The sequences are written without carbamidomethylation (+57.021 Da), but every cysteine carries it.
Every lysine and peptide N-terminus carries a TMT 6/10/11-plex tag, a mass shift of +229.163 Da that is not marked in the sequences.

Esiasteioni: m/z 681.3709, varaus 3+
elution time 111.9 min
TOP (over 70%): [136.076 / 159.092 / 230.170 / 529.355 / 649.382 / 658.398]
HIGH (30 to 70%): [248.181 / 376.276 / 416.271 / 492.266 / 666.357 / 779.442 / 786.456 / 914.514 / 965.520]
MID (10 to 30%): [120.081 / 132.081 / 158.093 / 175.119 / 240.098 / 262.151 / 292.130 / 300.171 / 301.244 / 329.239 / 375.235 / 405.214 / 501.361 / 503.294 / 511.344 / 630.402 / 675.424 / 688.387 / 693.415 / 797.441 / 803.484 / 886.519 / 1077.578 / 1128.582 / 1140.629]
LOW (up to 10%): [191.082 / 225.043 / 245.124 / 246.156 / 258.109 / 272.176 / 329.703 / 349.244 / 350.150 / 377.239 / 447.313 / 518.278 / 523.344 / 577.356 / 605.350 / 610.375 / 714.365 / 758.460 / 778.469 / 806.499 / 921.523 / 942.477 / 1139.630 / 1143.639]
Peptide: VSLEQQYWLYQLSR
Certainty: 99%
Chemical formula: C92[13C]4H145N22[15N]O26
Monoisotopic mass: 2041.0836 Da
Error: +3.6 ppm
Protein: Spectrin beta chain (Sptbn4, Q8VIE5)
Residues: 1717-1730
Interpreted peaks:
- y(1), 175.12
- y(2), 262.15
- y(3), 375.24
- y(4), 503.29
- y(5), 666.36
- y(6), 779.44
- y(7), 965.52
- y(8), 1128.58
- b(1), 329.24
- b(2), 416.27
- b(3), 529.36
- b(4), 658.40
- b(5), 786.46
- b(6), 914.51
- b(7), 1077.58
- y(1)-NH3, 158.09
- y(2)-NH3, 245.12
- b(3)-H2O, 511.34
- a(1), 301.24
- a(3), 501.36
- a(4), 630.40
- a(5), 758.46
- a(6), 886.52
- internal-EQ-H2O, 240.10
- internal-EQ, 258.11
- internal-WL-CO, 272.18
- internal-QY, 292.13
- internal-WL, 300.17
- internal-YW, 350.15
- internal-LYQ, 405.21
- imm. Y, 136.08
- imm. W, 159.09
- intact tag, 230.17

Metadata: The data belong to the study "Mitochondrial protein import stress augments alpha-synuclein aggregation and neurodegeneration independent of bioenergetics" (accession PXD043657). In terms of species, the sample is from Mus musculus. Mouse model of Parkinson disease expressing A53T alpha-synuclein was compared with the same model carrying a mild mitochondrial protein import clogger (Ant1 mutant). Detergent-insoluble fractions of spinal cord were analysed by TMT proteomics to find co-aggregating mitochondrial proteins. Sample conditions: material: spinal cord, Triton X-100 insoluble fraction; extract: 0.5% Triton X-100 insoluble fraction. Protease for the digest: trypsin. The instrument in this experiment was Orbitrap Fusion Lumos.